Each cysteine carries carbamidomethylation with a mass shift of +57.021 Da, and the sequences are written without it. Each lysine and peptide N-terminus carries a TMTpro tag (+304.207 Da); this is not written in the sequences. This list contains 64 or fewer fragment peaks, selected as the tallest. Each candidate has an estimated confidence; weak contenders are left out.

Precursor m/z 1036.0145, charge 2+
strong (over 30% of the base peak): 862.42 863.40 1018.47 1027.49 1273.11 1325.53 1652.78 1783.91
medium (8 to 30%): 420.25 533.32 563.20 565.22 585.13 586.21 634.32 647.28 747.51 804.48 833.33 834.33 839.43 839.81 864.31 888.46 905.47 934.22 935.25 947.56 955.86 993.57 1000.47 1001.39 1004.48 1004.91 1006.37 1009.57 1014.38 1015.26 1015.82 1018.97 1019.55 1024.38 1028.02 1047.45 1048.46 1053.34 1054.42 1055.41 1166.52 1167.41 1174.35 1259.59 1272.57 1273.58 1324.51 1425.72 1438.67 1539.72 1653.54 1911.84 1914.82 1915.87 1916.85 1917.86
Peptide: DITLGTLGYGENEDNR
Conf.: 0.99
PTMs: only the fixed ones | Molecular formula: C81[13C]7H140N22[15N]2O33 | Calculated mass: 2070.0190 Da | Precursor mass error: -2.2 ppm | Protein match: Mucolipin-2 (MCOLN2, Q8IZK6) | Protein positions: 143-158 | Protein's organism: Homo sapiens
Identified fragments: 420.25 [b1], 533.32 [b2 or y4], 634.32 [b3], 647.28 [y5], 747.51 [b4], 804.48 [b5], 833.33 [y7], 905.47 [b6], 1000.47 [b7-H2O], 1001.39 [b7-H2O M+1], 1018.47 [b7], 1027.49 [precursor-H2O²⁺], 1053.34 [y9], 1166.52 [y10], 1324.51 [y12]

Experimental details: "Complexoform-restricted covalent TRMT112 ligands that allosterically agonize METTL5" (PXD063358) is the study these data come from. This one is from Homo sapiens. Recorded for this sample: strain: Ramos; material: cells; extract: streptavidin enrichment of probe-labelled proteins (protein-directed ABPP); method: TMT multiplex, MS3, Orbitrap; multiplexed conditions: DMSO or competitors FWG-1A, FWG-1B, FWG-2A, FWG-2B (50 µM, 3 h) followed by alkyne probes FWG-3A, FWG-3B, FWG-4A, FWG-4B (10 µM, 1 h); fraction: 05. Protein digestion was performed with trypsin. Frag. method: CID. Fragments were measured at unit resolution, so match them within 0.5 m/z.